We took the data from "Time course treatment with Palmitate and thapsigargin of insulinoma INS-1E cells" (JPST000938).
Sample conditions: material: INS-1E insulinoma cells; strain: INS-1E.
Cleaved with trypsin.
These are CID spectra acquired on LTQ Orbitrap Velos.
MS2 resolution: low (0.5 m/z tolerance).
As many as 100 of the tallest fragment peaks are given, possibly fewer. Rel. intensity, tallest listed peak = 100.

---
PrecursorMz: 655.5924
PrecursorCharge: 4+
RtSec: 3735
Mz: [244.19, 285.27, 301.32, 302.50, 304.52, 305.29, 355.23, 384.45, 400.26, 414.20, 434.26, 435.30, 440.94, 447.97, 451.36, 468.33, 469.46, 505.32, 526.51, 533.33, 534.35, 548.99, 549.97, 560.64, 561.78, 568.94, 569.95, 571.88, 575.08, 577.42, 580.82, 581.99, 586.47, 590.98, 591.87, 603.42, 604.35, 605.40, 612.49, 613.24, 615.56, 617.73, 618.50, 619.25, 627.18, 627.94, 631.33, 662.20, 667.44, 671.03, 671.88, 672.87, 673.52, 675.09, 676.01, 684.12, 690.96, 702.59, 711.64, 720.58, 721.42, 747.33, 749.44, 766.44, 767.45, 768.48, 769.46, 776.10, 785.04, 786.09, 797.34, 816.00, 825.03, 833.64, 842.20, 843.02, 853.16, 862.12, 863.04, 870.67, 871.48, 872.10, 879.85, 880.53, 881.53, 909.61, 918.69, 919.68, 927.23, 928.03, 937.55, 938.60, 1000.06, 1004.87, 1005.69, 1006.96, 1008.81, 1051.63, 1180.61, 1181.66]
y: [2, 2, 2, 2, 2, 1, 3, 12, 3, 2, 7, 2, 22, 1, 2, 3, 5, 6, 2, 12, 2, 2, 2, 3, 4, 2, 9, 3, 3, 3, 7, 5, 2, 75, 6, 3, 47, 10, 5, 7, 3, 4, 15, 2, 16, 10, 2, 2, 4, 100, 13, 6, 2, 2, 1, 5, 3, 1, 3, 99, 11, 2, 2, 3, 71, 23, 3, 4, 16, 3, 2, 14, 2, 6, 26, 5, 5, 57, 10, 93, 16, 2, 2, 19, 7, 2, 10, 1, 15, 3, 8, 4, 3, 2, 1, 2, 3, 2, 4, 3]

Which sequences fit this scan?
[iTRAQ8plex]-EVAYLGNEVSDEEC[Carbamidomethyl]LK[iTRAQ8plex]R [0.99]

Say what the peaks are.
[(569.95, "y6^2"), (671.03, "y8^2"), (785.04, "y10^2"), (842.20, "y11^2"), (927.23, "y13^2"), (434.26, "b1"), (533.33, "b2"), (604.35, "b3"), (767.45, "b4"), (384.45, "b4^2"), (937.55, "b6"), (1051.63, "b7"), (1180.61, "b8"), (590.98, "b8^2"), (1006.96, "b15^2"), (749.44, "b4-H2O"), (440.94, "y4^2 or b5^2"), (618.50, "y13^3 or y7-H2O^2"), (720.58, "y3 or y9^2"), (870.67, "y12^2 or b13^2"), (880.53, "y4 or b5"), (435.30, "b1 M+1"), (534.35, "b2 M+1"), (605.40, "b3 M+1"), (768.48, "b4 M+1"), (938.60, "b6 M+1"), (1181.66, "b8 M+1")]

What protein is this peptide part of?
N-acylneuraminate cytidylyltransferase (Cmas, P69060, Rattus norvegicus), residues 365 to 381.

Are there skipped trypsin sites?
1: after K16.

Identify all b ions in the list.
b1, b2, b3, b4, b6, b7, b8 and b15.